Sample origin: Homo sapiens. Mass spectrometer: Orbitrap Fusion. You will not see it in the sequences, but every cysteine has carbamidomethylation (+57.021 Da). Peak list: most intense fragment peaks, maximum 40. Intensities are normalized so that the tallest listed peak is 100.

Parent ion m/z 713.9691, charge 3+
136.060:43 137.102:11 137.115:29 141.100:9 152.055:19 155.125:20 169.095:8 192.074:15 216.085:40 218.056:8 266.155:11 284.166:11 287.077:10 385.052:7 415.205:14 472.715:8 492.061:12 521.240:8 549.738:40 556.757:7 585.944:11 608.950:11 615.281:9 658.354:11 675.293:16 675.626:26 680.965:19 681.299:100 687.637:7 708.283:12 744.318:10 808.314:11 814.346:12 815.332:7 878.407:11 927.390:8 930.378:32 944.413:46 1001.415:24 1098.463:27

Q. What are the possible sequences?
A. CGS[Phospho]PR[Label:13C(6)15N(4)]EEK[Label:13C(6)15N(2)]PAGEEAEMEK[Label:13C(6)15N(2)]
Confidence: almost certain, 99%
Competing matches: none

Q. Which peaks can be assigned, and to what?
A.
mz,ion
137.12,y1-H2O
141.10,PA-CO internal
155.13,y1
169.10,PA internal
218.06,b2
266.16,y2-H2O
284.17,y2
287.08,b3-H3PO4
385.05,b3
415.21,y3
472.72,b8-H3PO4²⁺
521.24,b9-H3PO4²⁺
549.74,y10²⁺
556.76,b10-H3PO4²⁺
585.94,y15³⁺
615.28,y5
658.35,PR[Label:13C(6)15N(4)]EEK[Label:13C(6)15N(2)] internal
681.30,prec-H3PO4³⁺
708.28,prec-NH3³⁺
744.32,y6
808.31,b7-H3PO4
814.35,b15-H3PO4²⁺
878.41,y15²⁺
930.38,y8
944.41,b8-H3PO4
1001.42,y9
1098.46,y10